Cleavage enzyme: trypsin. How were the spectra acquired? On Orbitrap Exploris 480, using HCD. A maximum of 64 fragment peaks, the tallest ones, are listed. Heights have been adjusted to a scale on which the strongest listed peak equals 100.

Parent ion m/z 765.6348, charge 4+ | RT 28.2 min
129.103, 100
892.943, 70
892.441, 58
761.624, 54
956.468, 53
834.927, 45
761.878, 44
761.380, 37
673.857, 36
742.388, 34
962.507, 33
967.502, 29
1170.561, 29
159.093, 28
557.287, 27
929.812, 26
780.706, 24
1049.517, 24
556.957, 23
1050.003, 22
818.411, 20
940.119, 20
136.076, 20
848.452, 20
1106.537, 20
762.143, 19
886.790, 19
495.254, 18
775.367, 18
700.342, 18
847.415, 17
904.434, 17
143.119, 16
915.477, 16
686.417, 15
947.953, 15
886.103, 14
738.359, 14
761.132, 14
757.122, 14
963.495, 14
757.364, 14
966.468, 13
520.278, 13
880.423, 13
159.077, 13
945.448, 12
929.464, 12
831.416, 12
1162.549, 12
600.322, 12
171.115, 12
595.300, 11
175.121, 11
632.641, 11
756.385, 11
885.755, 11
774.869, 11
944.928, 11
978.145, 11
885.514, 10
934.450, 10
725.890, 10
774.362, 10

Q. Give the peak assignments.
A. 175.121 = y1, 818.411 = y7, 915.477 = y8, 600.322 = y10(2+), 673.857 = y11(2+), 742.388 = y12(2+), 495.254 = y12(3+), 834.927 = y14(2+), 556.957 = y14(3+), 892.441 = y15(2+), 595.300 = y15(3+), 956.468 = y16(2+), 1049.517 = y17(2+), 1106.537 = y18(2+), 1170.561 = y20(2+), 780.706 = y20(3+), 847.415 = y22(3+), 885.755 = y23(3+), 940.119 = y24(3+), 520.278 = b4, 848.452 = b8, 962.507 = b9, 929.464 = b24(3+), 947.953 = y16-NH3(2+), 831.416 = b8-NH3, 761.132 = precursor-H2O(4+), 761.380 = precursor-NH3(4+), 143.119 = internal-LG-CO, 171.115 = internal-LG, 136.076 = Y immonium, 159.093 = W immonium, 557.287 = y14(3+)+i, 761.624 = precursor-NH3(4+)+i, 761.878 = precursor-NH3(4+)+2i, 892.943 = y15(2+)+i

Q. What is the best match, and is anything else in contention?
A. KLYDSLGANWQDGQHFQRPPGFENVR
Est. probability: 99%
Competing matches: none

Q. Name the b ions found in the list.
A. b4, b8, b9 and b24.

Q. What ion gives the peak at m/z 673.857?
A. You are looking at y11(2+) at m/z 673.857, which corresponds to the last 11 residues (FQRPPGFENVR), charge 2+.

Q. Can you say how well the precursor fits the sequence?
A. Calculated m/z: 765.6272; error: +9.9 ppm.

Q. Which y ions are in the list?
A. y1, y7, y8, y10, y11, y12, y14, y15, y16, y17, y18, y20, y22, y23 and y24.